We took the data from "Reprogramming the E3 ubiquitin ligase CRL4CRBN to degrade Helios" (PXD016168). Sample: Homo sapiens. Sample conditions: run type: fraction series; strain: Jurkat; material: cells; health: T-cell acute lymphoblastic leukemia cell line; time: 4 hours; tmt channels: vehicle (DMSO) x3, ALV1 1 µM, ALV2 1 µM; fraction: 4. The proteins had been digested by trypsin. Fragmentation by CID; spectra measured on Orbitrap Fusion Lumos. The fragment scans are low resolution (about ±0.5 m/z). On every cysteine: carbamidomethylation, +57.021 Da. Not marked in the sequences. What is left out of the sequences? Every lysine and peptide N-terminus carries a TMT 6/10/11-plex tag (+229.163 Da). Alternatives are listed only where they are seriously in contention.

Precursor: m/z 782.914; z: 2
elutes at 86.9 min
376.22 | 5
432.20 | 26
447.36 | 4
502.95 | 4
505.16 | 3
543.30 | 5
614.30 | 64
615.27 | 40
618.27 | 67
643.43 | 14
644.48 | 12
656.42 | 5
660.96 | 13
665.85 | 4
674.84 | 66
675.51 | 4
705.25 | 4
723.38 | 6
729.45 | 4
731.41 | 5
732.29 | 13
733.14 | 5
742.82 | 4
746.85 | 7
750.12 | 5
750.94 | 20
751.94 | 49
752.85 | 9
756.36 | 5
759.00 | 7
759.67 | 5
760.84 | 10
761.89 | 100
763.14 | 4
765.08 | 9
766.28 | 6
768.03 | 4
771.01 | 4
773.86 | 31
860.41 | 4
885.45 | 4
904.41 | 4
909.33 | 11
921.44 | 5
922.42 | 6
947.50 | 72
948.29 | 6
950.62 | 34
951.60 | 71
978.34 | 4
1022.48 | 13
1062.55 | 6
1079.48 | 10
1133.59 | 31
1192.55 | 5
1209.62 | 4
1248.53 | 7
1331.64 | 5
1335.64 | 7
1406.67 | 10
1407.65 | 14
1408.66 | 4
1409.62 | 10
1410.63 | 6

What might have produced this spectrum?
- SDADSGFLGLRPT	0.99

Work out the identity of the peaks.
y5 (543.30), y6 (656.42), y8 (860.41), y9 (947.50), y10 (1062.55), y11 (1133.59), y12 (1248.53), b2 (432.20), b4 (618.27), b5 (705.25), b7 (909.33), b8 (1022.48), b9 (1079.48), b10 (1192.55), b11 2+ (674.84), b11-NH3 (1331.64), parent-H2O 2+ (773.86)